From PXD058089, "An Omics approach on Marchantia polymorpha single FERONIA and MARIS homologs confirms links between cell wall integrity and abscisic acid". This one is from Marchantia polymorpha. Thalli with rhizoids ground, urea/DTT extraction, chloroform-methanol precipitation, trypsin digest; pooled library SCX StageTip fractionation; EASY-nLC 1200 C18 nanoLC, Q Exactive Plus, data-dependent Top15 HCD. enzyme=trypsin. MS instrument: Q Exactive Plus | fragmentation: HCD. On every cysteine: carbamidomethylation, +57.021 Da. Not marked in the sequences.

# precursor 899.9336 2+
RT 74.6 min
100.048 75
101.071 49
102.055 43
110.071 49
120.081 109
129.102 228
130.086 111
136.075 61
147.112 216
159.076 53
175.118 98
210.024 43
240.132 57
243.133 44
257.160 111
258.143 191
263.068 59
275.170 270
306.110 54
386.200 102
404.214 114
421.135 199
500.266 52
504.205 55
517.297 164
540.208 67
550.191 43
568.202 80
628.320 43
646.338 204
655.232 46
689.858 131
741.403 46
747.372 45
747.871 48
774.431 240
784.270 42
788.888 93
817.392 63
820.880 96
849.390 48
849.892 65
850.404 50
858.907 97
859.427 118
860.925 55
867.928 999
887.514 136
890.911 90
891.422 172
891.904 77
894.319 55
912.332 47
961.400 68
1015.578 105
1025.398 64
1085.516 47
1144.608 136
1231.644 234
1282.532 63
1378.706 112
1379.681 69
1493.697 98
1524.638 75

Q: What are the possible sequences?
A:
  TGM[Oxidation]DFSEQIKELEQK: very strong, 99%

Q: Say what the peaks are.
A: 867.928 (precursor-CH4SO++), 275.170 (y2+), 774.431 (y6+), 1231.644 (y10+), 129.102 (y1-H2O+), 147.112 (y1+), 646.338 (y5+), 421.135 (b4+), 258.143 (y2-NH3+), 891.422 (precursor-NH3++), 517.297 (y4+), 1144.608 (y9+), 887.514 (y7+), 689.858 (y11++), 404.214 (y3+), 1378.706 (y11+), 257.160 (y2-H2O+), 130.086 (y1-NH3+), 120.081 (imm(F)), 1015.578 (y8+), 386.200 (y3-H2O+), 820.880 (y13++), 788.888 (y13-CH4SO++), 890.911 (precursor-H2O++), 568.202 (b5+), 540.208 (a5+), 849.892 (y14++ M+1), 1025.398 (b9+), 1282.532 (b11+), 263.068 (int. M[Oxidation]D), 894.319 (b8-H2O+), 504.205 (b5-CH4SO+), 306.110 (b3+), 159.076 (b2+), 500.266 (y4-NH3+), 101.071 (imm(Q)), 849.390 (y14++), 747.871 (y12++ M+1), 912.332 (b8+), 655.232 (b6+), 747.372 (y12++), 243.133 (int. EL), 550.191 (b5-H2O+), 102.055 (imm(E)), 628.320 (y5-H2O+), 784.270 (b7+)

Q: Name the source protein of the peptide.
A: acetyl-CoA carboxytransferase (AXG93_223s1210, A0A176W7B8), residues 240 to 254.

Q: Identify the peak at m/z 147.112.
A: Ion y1+ is the peak at m/z 147.112: the last residue (K), charge 1+.